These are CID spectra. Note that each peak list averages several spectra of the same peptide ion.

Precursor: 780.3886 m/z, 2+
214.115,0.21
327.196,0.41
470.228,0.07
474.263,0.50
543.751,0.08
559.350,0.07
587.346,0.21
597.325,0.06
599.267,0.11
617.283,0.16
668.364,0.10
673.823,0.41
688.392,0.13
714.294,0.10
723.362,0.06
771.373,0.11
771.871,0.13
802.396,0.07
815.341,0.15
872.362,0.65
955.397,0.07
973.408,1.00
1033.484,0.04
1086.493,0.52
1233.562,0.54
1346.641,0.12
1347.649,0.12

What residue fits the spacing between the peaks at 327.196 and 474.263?
The residue mass of phenylalanine (F) is 147.068, which matches the gap of 147.067.

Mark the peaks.
214.115 b2
327.196 b3
470.228 y4
474.263 b4
543.751 y10(2+)
559.350 a5
587.346 b5
599.267 y5
617.283 y11(2+)
673.823 y12(2+)
688.392 b6
714.294 y6
723.362 y13(2+)
771.373 prec-H2O(2+)
771.871 prec-NH3(2+)
815.341 y7
872.362 y8
955.397 y9-H2O
973.408 y9
1086.493 y10
1233.562 y11
1346.641 y12
1347.649 y12 iso1

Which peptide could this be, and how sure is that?
NVIFITGTDEHGEK
Reliability: 99%

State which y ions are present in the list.
y4, y5, y6, y7, y8, y9, y10, y11, y12 and y13.

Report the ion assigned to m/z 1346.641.
The ion observed at m/z 1346.641 is y12. It represents the last 12 residues (IFITGTDEHGEK), charge 1+.

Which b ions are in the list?
b2, b3, b4, b5 and b6.

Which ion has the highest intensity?
The signal at m/z 973.408 corresponds to y9, namely the last 9 residues (TGTDEHGEK), charge 1+.